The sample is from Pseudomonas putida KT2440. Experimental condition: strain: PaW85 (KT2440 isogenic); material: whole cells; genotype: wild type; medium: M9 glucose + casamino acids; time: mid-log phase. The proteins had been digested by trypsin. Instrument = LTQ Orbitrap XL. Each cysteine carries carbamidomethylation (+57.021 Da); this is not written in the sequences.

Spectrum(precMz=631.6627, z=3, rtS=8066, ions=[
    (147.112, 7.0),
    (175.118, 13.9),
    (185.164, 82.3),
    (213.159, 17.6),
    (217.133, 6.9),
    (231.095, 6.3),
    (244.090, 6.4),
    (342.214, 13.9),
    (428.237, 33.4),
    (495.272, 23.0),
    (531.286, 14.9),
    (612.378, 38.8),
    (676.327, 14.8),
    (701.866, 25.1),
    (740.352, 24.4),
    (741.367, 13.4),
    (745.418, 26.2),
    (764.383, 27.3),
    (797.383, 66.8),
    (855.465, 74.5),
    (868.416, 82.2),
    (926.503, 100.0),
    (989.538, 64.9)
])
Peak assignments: y1 +K at 147.112, y6 at 740.352, y7 +G at 797.383, y8 +A at 868.416, y15²⁺ at 741.367, b6 at 612.378, b7²⁺ +A at 342.214, b9 +GD at 855.465, b9²⁺ at 428.237, b10 +A at 926.503, AGD internal at 244.090
Matches:
1) RLAASLAGDAVAGPGFEYK (confidence 0.90)
Modifications: none
Calculated monoisotopic mass: 1891.9792 Da
Precursor error: -6.8 ppm
Share of listed intensity explained: 59%
Bond coverage: 9 of 18
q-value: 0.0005
From protein: DNA 3'-5' helicase (PP_2565, Q88JT2)
Residues: 419-437
Observed mass: 1891.966 Da